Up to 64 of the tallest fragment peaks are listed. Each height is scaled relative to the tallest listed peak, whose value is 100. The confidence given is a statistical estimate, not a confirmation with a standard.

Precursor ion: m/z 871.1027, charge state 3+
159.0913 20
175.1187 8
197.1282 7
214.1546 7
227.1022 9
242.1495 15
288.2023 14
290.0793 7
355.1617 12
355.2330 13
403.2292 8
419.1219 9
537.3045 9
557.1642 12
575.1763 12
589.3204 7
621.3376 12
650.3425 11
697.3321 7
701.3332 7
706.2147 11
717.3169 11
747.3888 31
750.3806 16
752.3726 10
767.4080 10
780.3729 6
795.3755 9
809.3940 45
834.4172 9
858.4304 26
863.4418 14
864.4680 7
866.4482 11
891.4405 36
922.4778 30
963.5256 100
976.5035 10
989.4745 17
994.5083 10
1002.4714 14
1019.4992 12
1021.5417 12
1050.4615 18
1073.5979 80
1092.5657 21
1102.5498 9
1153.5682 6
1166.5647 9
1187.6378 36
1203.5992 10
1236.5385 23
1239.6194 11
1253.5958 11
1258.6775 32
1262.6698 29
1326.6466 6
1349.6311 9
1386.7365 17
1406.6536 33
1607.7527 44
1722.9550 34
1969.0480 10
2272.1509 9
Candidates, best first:
#1 AGFGRPDGEYWLGLEPVYQLTSR (fairly high, 90%)
PTMs: none
Elemental formula: C120H175N31O35
Calculated monoisotopic mass: 2610.2867 Da
Intensity explained: 30%
From protein: Angiopoietin-related protein 6 (ANGPTL6, Q8NI99)
Order taken from the database: A1-D7, G8-Y10, P16-V17, Y18-S22
Peak assignments:
Imm-W	159.0913
y1	175.1187
b7	701.3332
y6-NH3	750.3806
y6	767.4080
y8	963.5256
b10	1050.4615
y9	1092.5657
b21-H2O^2	1166.5647
y10-H2O	1187.6378
b11	1236.5385
y11	1262.6698
b12	1349.6311
b13	1406.6536

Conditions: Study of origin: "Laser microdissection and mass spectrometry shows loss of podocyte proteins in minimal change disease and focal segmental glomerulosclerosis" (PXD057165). Sample organism: Homo sapiens. Sample details: material: kidney glomeruli (laser-microdissected, FFPE biopsy); clinical group: membranous nephropathy. Peptides were generated by digestion with trypsin. The instrument used was Q Exactive.